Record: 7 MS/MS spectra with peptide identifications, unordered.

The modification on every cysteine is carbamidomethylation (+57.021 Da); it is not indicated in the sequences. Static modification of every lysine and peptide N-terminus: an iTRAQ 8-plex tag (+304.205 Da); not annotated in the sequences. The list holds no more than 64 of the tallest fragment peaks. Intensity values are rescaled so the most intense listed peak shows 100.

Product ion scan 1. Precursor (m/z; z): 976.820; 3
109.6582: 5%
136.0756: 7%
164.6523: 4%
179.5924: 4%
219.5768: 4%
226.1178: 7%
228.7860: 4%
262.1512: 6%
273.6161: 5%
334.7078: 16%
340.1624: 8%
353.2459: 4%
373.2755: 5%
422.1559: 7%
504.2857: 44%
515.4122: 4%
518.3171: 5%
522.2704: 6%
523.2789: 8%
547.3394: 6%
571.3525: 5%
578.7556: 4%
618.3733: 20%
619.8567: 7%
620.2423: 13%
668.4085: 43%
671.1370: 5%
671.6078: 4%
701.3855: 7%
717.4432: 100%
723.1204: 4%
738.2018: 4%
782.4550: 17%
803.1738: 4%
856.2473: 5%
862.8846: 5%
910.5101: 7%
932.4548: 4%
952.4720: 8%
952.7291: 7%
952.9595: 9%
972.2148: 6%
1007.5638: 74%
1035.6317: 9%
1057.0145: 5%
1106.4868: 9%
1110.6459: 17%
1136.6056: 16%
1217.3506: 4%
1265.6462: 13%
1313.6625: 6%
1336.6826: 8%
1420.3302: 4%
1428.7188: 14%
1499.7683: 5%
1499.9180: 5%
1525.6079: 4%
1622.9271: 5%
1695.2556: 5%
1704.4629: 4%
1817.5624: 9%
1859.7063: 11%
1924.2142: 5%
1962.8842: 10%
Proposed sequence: EIAVPQS[Phospho]VQYYEEPGANPPVISR isolated at M+1
Match confidence: very high
Cleavages seen: 13 of 22
Precursor neutral mass: 2927.438 Da (M+1 peak)
Peak annotations: 262.1512 (y2); 571.3525 (y5); 668.4085 (y6); 334.7078 (y6 2+); 782.4550 (y7); 910.5101 (y9); 1007.5638 (y10); 504.2857 (y10 2+); 1136.6056 (y11); 1265.6462 (y12); 1428.7188 (y13); 547.3394 (b2); 618.3733 (b3); 717.4432 (b4); 1336.6826 (b9); 1057.0145 (y19-H3PO4 2+); 1110.6459 (b8-H3PO4); 226.1178 (int(PQ)); 340.1624 (int(PGAN)); 422.1559 (int(YEE)); 620.2423 (int(PQS[Phospho]VQ)); 136.0756 (Imm-Y)

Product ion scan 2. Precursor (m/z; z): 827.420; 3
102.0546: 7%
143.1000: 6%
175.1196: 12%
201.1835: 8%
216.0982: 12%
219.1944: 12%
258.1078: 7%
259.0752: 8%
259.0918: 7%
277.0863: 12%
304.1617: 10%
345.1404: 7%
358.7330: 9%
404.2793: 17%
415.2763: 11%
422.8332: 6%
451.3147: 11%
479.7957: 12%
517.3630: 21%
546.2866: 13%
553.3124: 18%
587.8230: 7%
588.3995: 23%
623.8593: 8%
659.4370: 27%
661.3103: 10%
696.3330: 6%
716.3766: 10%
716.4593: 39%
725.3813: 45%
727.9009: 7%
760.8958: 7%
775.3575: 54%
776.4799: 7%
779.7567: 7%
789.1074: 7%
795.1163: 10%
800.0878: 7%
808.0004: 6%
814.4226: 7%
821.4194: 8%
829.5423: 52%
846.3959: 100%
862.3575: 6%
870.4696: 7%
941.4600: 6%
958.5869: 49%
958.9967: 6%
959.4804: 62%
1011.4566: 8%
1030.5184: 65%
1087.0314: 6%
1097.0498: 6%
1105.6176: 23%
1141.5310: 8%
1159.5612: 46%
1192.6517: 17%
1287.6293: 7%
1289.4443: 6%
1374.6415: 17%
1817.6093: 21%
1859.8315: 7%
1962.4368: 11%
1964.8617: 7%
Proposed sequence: VLAAGIEM[Oxidation]SQEALANDEIER isolated at M+1
Match confidence: very high
Cleavages seen: 18 of 19
Precursor neutral mass: 2479.238 Da (M+1 peak)
Peak annotations: 175.1196 (y1); 304.1617 (y2); 546.2866 (y4); 661.3103 (y5); 775.3575 (y6); 846.3959 (y7); 959.4804 (y8); 1030.5184 (y9); 1159.5612 (y10); 1287.6293 (y11); 1374.6415 (y12); 404.2793 (b1); 517.3630 (b2); 588.3995 (b3); 659.4370 (b4); 716.4593 (b5); 829.5423 (b6); 958.5869 (b7); 1105.6176 (b8); 1192.6517 (b9); 941.4600 (y8-H2O); 1141.5310 (y10-H2O); 821.4194 (precursor-NH3 3+); 216.0982 (int(SQ)); 258.1078 (int(QE)); 259.0752 (int(EM[Oxidation]-H2O)); 277.0863 (int(EM[Oxidation])); 345.1404 (int(SQE)); 102.0546 (Imm-E)

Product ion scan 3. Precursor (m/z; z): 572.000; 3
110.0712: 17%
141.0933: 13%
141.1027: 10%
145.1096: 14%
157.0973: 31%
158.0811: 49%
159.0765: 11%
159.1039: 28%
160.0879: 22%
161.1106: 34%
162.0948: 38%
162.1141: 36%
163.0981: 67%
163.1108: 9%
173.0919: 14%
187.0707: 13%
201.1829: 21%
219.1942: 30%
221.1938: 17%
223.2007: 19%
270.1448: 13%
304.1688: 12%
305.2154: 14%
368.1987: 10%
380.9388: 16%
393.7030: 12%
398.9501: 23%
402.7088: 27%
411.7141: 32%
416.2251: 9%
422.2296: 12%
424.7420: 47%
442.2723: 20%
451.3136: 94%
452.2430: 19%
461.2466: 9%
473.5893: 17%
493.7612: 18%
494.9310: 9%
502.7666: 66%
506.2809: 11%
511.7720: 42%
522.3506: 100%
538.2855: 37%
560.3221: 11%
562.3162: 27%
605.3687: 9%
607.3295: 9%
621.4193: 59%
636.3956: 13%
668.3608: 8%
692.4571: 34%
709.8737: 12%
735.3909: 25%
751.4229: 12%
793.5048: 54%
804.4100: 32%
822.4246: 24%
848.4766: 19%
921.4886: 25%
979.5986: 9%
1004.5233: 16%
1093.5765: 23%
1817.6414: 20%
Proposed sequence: SNTQSVTAVAK
Match confidence: very high
Cleavages seen: 9 of 10
Precursor neutral mass: 1712.978 Da
Peak annotations: 451.3136 (y1); 522.3506 (y2); 621.4193 (y3); 692.4571 (y4); 793.5048 (y5); 979.5986 (y7); 506.2809 (b2); 607.3295 (b3); 735.3909 (b4); 822.4246 (b5); 921.4886 (b6); 1093.5765 (b8); 804.4100 (b5-H2O); 1004.5233 (b7-H2O); 305.2154 (whole tag)

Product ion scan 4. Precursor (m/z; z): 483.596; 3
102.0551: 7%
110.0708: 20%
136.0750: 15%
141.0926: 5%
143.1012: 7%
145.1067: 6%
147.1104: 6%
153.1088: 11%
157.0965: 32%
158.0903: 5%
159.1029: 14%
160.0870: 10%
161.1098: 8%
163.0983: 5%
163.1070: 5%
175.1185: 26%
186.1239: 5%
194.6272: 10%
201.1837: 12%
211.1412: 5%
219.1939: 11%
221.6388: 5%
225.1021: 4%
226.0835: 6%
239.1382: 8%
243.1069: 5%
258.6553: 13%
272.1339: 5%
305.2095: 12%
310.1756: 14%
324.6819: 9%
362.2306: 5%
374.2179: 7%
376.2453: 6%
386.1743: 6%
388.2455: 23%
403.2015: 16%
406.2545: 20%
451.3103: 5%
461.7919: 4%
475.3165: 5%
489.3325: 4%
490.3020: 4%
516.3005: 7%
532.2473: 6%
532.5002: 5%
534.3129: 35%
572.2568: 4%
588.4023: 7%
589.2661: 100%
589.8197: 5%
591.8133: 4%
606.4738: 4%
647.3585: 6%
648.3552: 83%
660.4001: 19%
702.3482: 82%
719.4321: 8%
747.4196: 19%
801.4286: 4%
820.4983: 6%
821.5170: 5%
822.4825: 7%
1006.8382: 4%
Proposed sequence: TQNVLGENNR
Match confidence: very high
Cleavages seen: 8 of 9
Precursor neutral mass: 1447.766 Da
Peak annotations: 175.1185 (y1); 403.2015 (y3); 532.2473 (y4); 589.2661 (y5); 702.3482 (y6); 801.4286 (y7); 406.2545 (b1); 534.3129 (b2); 648.3552 (b3); 747.4196 (b4); 158.0903 (y1-NH3); 272.1339 (y2-NH3); 386.1743 (y3-NH3); 516.3005 (b2-H2O); 719.4321 (a4); 243.1069 (int(QN)); 102.0551 (Imm-E); 305.2095 (whole tag)

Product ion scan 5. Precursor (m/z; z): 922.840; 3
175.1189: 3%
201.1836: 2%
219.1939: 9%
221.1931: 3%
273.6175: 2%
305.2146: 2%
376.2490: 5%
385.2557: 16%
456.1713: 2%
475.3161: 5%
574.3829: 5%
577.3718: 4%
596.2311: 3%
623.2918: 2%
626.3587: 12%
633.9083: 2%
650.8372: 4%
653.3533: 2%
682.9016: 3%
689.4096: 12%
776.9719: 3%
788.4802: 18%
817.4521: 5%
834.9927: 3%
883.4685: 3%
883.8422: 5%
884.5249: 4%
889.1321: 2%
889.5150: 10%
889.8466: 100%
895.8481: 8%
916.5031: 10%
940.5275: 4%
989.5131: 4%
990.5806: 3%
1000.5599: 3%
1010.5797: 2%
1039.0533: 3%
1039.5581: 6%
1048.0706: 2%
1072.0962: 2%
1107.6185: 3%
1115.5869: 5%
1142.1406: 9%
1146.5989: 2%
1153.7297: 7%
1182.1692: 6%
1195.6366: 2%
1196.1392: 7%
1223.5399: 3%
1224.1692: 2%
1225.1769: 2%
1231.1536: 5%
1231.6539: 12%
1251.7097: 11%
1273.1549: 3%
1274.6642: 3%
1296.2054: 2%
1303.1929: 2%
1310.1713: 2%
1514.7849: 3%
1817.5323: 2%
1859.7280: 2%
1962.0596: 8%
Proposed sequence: AVVDVPDDQGTLPVKAS[Phospho]PLR isolated at M+1
Match confidence: very high
Cleavages seen: 13 of 19
Precursor neutral mass: 2765.498 Da (M+1 peak)
Peak annotations: 175.1189 (y1); 385.2557 (y3); 623.2918 (y5); 1251.7097 (y8); 626.3587 (y8 2+); 682.9016 (y9 2+); 883.4685 (y13 2+); 989.5131 (y15 2+); 1039.0533 (y16 2+); 1195.6366 (y19 2+); 376.2490 (b1); 475.3161 (b2); 574.3829 (b3); 689.4096 (b4); 788.4802 (b5); 1000.5599 (b7); 1115.5869 (b8); 1514.7849 (b12); 1072.0962 (b15 2+); 1107.6185 (b16 2+); 1296.2054 (b19 2+); 1153.7297 (y8-H3PO4); 577.3718 (y8-H3PO4 2+); 633.9083 (y9-H3PO4 2+); 776.9719 (y12-H3PO4 2+); 817.4521 (y12-NH3 2+); 940.5275 (y15-H3PO4 2+); 1142.1406 (b17-H3PO4 2+); 1231.1536 (b18-NH3 2+); 889.8466 (precursor-H3PO4 3+); 916.5031 (precursor-H2O 3+); 456.1713 (int(PDDQ)); 305.2146 (whole tag); 1039.5581 (y16 2+ M+1); 1196.1392 (y19 2+ M+1); 1231.6539 (b18-NH3 2+ M+1)

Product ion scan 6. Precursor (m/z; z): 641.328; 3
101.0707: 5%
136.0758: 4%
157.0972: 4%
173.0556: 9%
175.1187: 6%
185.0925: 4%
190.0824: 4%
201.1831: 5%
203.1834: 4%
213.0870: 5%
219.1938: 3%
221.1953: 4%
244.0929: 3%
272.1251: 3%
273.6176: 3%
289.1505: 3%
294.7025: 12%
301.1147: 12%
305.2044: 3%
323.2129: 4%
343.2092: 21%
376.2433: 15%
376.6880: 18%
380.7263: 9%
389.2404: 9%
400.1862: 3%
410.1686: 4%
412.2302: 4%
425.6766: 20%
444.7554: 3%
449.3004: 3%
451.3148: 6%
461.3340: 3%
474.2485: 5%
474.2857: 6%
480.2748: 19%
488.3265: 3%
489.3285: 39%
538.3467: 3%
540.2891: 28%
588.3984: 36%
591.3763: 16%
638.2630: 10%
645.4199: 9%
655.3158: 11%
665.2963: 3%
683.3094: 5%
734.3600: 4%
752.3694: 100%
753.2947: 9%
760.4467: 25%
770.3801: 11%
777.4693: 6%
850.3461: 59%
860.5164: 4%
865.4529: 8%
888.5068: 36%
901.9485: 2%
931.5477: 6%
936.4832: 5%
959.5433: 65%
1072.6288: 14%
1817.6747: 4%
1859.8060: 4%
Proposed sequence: ALVGDQALPDGAS[Phospho]PAR
Match confidence: very high
Cleavages seen: 12 of 15
Precursor neutral mass: 1920.962 Da
Peak annotations: 175.1187 (y1); 343.2092 (y3); 638.2630 (y6); 753.2947 (y7); 850.3461 (y8); 425.6766 (y8 2+); 376.2433 (b1); 489.3285 (b2); 588.3984 (b3); 645.4199 (b4); 760.4467 (b5); 888.5068 (b6); 959.5433 (b7); 1072.6288 (b8); 412.2302 (y4-H3PO4); 540.2891 (y6-H3PO4); 655.3158 (y7-H3PO4); 752.3694 (y8-H3PO4); 376.6880 (y8-H3PO4 2+); 865.4529 (y9-H3PO4); 936.4832 (y10-H3PO4); 461.3340 (a2); 860.5164 (a6); 931.5477 (a7); 157.0972 (int(VG)); 173.0556 (int(GD)); 185.0925 (int(PD-CO)); 213.0870 (int(PD)); 244.0929 (int(DQ)); 272.1251 (int(VGD)); 301.1147 (int(GDQ)); 400.1862 (int(VGDQ)); 101.0707 (Imm-Q)

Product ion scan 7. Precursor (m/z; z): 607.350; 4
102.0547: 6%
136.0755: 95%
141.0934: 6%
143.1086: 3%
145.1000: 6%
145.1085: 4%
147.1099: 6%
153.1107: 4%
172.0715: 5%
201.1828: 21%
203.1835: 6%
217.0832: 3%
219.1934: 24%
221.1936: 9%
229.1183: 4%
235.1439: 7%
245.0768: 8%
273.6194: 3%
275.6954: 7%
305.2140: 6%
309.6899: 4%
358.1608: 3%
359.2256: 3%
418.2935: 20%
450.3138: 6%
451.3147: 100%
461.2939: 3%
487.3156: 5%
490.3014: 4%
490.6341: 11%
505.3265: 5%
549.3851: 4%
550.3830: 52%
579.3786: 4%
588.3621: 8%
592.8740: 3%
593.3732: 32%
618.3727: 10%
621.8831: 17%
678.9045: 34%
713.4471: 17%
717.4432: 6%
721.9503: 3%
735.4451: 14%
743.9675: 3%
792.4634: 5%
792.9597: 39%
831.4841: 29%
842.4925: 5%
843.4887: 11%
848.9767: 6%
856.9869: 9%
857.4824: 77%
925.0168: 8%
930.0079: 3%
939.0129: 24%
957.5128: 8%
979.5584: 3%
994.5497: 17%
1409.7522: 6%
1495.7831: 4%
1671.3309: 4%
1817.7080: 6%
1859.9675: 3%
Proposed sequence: LSTFKGNLDEYVK
Match confidence: very high
Cleavages seen: 10 of 12
Precursor neutral mass: 2425.371 Da
Peak annotations: 451.3147 (y1); 550.3830 (y2); 275.6954 (y2 2+); 713.4471 (y3); 842.4925 (y4); 957.5128 (y5); 418.2935 (b1); 505.3265 (b2); 593.3732 (b5 2+); 621.8831 (b6 2+); 678.9045 (b7 2+); 735.4451 (b8 2+); 792.9597 (b9 2+); 857.4824 (b10 2+); 939.0129 (b11 2+); 487.3156 (b2-H2O); 588.3621 (b3-H2O); 930.0079 (b11-H2O 2+); 172.0715 (int(GN)); 217.0832 (int(DE-CO)); 229.1183 (int(LD)); 245.0768 (int(DE)); 358.1608 (int(LDE)); 717.4432 (int(KGNL)); 102.0547 (Imm-E); 136.0755 (Imm-Y); 305.2140 (whole tag)

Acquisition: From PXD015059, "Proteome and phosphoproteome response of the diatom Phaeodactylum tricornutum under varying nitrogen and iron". Material from Phaeodactylum tricornutum was analysed. The diatom Phaeodactylum tricornutum was grown under varying iron levels over a diel cycle, or under short-term nitrogen changes with different nitrogen sources. The proteome and phosphoproteome were profiled with iTRAQ labelling to find phosphorylation changes tied to nutrient status. Acquired on LTQ Orbitrap Velos.